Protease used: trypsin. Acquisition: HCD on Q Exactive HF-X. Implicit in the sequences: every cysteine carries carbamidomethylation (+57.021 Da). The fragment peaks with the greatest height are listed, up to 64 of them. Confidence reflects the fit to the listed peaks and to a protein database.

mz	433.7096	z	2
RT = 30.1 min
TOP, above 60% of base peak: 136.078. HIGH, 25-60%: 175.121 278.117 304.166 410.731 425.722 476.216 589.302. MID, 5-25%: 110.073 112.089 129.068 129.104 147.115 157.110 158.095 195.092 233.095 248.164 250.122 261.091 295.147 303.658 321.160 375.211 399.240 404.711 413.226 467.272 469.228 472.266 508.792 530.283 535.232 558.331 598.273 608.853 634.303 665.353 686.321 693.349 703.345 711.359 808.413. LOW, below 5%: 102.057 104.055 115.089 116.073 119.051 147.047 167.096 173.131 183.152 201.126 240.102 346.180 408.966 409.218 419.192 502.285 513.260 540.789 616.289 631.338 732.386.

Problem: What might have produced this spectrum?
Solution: YNIGDER (0.99)

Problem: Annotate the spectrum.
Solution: imm E = 102.06, imm R-NH3 = 112.09, imm Y = 136.08, y1-H2O = 157.11, y1-NH3 = 158.10, y1 = 175.12, a2 = 250.12, b2-NH3 = 261.09, b2 = 278.12, y2 = 304.17, y3 = 419.19, y4 = 476.22, y5 = 589.30, y6-NH3 = 686.32, y6 = 703.35

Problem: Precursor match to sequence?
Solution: The mass error is +13.4 ppm, as the calculated m/z is 433.7038.

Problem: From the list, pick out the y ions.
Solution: y1, y2, y3, y4, y5 and y6.